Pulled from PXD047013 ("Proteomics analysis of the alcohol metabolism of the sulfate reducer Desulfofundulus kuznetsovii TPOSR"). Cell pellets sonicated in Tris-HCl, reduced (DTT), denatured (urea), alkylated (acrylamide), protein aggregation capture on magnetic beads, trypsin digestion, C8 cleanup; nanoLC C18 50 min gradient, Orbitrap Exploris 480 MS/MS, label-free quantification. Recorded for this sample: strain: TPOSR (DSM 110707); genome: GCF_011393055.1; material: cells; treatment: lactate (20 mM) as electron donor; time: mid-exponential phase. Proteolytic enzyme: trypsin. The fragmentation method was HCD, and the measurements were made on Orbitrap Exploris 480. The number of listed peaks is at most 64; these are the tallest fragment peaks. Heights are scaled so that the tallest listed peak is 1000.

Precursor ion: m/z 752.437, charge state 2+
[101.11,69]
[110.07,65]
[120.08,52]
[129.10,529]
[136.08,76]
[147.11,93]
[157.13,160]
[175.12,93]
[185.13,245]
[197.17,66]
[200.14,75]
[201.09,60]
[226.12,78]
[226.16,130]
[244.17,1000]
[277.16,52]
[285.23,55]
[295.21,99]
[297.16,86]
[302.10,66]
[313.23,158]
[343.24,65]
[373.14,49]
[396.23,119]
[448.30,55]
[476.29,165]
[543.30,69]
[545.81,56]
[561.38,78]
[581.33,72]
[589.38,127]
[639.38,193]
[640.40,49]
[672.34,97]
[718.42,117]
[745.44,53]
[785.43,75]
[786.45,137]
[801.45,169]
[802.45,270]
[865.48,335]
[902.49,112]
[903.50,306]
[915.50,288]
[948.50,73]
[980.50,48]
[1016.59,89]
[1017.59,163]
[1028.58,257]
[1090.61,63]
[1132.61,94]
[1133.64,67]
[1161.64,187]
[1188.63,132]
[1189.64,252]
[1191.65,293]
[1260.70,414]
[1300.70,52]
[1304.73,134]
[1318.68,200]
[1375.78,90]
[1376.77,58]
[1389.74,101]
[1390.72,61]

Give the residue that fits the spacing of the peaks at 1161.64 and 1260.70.
Observed 99.06, residue mass 99.07, matched to valine (V).

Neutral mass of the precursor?
(m/z − 1.00728) × 2 = 1502.859 Da.

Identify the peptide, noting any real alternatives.
KAIYIEFPQAVPK - 0.99

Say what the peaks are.
101.11 is a1+ | 120.08 is immonium F | 129.10 is y1-H2O+ | 136.08 is immonium Y | 147.11 is y1+ | 157.13 is internal-AI-CO | 185.13 is internal-AI | 200.14 is b2+ | 226.12 is internal-PQ | 226.16 is y2-H2O+ | 244.17 is y2+ | 277.16 is internal-IY | 285.23 is a3+ | 295.21 is b3-H2O+ | 297.16 is internal-PQA | 313.23 is b3+ | 343.24 is y3+ | 396.23 is internal-PQAV | 448.30 is a4+ | 476.29 is b4+ | 545.81 is b9++ | 561.38 is a5+ | 581.33 is b10++ | 589.38 is b5+ | 639.38 is y6+ | 718.42 is b6+ | 786.45 is y7+ | 865.48 is b7+ | 915.50 is y8+ | 1028.58 is y9+ | 1090.61 is b9+ | 1133.64 is a10+ | 1161.64 is b10+ | 1191.65 is y10+ | 1260.70 is b11+ | 1304.73 is y11+ | 1375.78 is y12+

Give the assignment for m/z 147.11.
Peak m/z 147.11 -> y1+: the last residue (K), charge 1+.

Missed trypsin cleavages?
It contains 1, located after K1.